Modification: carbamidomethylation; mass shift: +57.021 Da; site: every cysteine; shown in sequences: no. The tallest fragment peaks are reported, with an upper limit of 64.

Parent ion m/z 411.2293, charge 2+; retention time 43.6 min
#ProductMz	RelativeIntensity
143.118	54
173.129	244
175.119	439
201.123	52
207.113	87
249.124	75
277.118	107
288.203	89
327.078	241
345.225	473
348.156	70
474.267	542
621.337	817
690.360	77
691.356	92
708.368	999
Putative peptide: LSFEAVR
ID confidence: 99%
Elemental formula: C37H60N10O11 | Calculated mass: 820.4443 Da | Precursor error: -0.3 ppm | Explained intensity: 87% | Cleavages seen: 5 of 6 | Protein: Stromal interaction molecule 1 (Stim1, P70302) | Protein positions: 63-69 | Species: Mus musculus | Order not shown by the fragments: A5-V6
Ions assigned: a2 173.129, y1 175.119, b2 201.123, int FE-CO 249.124, int FE 277.118, y3 345.225, int FEA 348.156, y4 474.267, y5 621.337, y6-H2O 690.360, y6 708.368

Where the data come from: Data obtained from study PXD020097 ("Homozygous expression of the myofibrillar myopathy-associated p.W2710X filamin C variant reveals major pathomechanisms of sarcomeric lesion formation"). Sample: Mus musculus. Laser microdissection of type I and II soleus fiber sarcoplasm; formic acid lysis, reduction/alkylation, tryptic digestion; ~200 ng peptides on UltiMate 3000 nano LC coupled to Q Exactive, label-free DDA; Mascot search, spectral counting. Sample conditions: material: soleus muscle fiber sarcoplasm, laser-microdissected; extract: tryptic digest. Enzyme used for proteolysis: trypsin. Instrument | Q Exactive.